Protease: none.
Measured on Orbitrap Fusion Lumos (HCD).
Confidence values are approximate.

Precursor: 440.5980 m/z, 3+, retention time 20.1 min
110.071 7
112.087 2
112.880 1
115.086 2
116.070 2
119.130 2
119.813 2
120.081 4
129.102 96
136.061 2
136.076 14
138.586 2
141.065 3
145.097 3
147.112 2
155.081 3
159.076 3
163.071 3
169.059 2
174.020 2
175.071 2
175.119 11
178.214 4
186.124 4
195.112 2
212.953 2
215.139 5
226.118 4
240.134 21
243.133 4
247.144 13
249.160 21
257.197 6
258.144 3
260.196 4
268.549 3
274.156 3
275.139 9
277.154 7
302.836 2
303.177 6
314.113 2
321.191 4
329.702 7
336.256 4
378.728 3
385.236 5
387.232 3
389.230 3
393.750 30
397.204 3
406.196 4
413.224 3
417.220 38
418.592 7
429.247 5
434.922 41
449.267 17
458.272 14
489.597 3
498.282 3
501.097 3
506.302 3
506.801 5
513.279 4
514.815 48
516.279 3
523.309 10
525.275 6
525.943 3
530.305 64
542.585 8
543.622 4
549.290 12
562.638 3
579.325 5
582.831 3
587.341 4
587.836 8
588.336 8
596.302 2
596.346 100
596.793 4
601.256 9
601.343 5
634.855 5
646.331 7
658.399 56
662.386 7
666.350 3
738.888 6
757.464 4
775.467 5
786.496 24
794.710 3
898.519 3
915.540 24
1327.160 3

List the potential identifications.
KYLEKKINQR - very strong

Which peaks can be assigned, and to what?
175.119 y1
303.177 y2
417.220 y3
530.305 y4
658.399 y5
329.702 y5²⁺
786.496 y6
393.750 y6²⁺
915.540 y7
458.272 y7²⁺
514.815 y8²⁺
596.346 y9²⁺
662.386 b5
513.279 y4-NH3
321.191 y5-NH3²⁺
385.236 y6-NH3²⁺
449.267 y7-H2O²⁺
506.302 y8-NH3²⁺
587.341 y9-H2O²⁺
587.836 y9-NH3²⁺
274.156 b2-H2O
275.139 b2-NH3
516.279 b4-H2O
434.922 parent-NH3³⁺
215.139 int(LE-CO)
240.134 int(EK-H2O)
243.133 int(LE)
249.160 int(YL-CO)
257.197 int(KK)
258.144 int(EK)
277.154 int(YL)
406.196 int(YLE)
112.087 immonium R-NH3
136.076 immonium Y
588.336 y9-NH3²⁺ isotope

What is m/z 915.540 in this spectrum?
mz=915.540; ion=y7; description=the last 7 residues (EKKINQR), charge 1+

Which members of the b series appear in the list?
b5.

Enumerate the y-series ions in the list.
y1, y2, y3, y4, y5, y6, y7, y8 and y9.